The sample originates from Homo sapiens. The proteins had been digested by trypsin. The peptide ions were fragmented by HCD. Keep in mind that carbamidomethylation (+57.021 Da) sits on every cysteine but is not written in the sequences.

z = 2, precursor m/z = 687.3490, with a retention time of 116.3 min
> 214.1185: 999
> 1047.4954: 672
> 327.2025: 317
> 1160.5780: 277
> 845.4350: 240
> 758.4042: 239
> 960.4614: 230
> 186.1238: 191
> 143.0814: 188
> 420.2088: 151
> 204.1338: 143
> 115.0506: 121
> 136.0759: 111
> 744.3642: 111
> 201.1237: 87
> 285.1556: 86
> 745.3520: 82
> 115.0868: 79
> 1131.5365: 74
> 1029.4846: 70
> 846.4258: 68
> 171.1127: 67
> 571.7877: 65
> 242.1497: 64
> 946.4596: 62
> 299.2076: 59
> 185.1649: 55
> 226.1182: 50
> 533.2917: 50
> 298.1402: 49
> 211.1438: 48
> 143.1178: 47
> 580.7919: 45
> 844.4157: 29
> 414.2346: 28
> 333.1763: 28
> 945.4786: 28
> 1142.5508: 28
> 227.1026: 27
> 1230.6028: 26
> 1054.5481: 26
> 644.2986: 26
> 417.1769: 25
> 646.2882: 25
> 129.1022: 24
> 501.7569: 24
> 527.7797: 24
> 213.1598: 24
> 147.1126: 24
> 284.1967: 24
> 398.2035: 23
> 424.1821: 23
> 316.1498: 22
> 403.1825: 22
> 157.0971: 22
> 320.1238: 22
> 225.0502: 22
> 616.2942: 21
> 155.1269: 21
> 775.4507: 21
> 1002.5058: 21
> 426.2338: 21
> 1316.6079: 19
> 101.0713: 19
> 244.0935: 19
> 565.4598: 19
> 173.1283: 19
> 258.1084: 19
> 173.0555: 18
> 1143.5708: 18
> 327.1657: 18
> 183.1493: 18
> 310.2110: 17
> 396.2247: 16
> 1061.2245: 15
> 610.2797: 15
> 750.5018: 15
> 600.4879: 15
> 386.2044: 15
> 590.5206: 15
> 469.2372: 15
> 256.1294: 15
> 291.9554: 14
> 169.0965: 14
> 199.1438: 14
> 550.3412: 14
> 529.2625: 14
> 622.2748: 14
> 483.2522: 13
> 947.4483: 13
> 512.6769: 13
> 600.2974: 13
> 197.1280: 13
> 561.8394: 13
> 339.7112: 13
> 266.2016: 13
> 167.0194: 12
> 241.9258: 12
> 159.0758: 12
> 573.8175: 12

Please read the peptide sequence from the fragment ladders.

With m/z 687.3490 and charge 2+, the precursor has a neutral mass of 1372.683 Da.

y series, reading in from the C-terminus, initial value water plus a proton (19.018):
y1 147.1126: +128.0948 = K
y2 204.1338: +57.0212 = G
y3 333.1763: +129.0425 = E
y4 420.2088: +87.0325 = S
y5 533.2917: +113.0829 = L/I
y7 758.4042: +225.1125 = a gap, perhaps P + Q
y8 845.4350: +87.0308 = S
y9 960.4614: +115.0264 = D
y10 1047.4954: +87.0340 = S
y11 1160.5780: +113.0826 = L/I
End of the y ladder to MH+: 213.11 = a gap, perhaps G + R, or N + V

b series | from N-terminus | start H+ (1.007):
b 115.0506: +114.0433 = perhaps N, or G + G
b 214.1185: +99.0679 = V
b 327.2025: +113.0840 = L/I
b 414.2346: +87.0321 = S
b 529.2625: +115.0279 = D
b 616.2942: +87.0317 = S

Sequence with mass gaps: <114.0433>VLSDS<225.1125>LSEGK. Read L as L or I.

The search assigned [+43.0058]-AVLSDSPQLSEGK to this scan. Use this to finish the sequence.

114.0433 = [+43.0058]-A (calculated 114.043)
225.1125 = PQ (calculated 225.111)
Its calculated mass is 1372.683 Da, and the precursor gives 1372.683.

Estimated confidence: very high, 99%
Annotation: b2 = 214.12; y10 = 1047.50; b3 = 327.20; y11 = 1160.58; y8 = 845.44; y7 = 758.40; y9 = 960.46; a2 = 186.12; y4 = 420.21; y2 = 204.13; b1 = 115.05; LS internal = 201.12; y10-H2O = 1029.48; y11-H2O^2+ = 571.79; QL internal = 242.15; a3 = 299.21; VL-CO internal = 185.16; PQ internal = 226.12; y5 = 533.29; y11^2+ = 580.79; b4 = 414.23; y3 = 333.18; y1-H2O = 129.10; VL internal = 213.16; y1 = 147.11; y3-NH3 = 316.15; y4-NH3 = 403.18; b6 = 616.29; SPQL internal = 426.23; imm(Q) = 101.07; LS-CO internal = 173.13; b4-H2O = 396.22; b5 = 529.26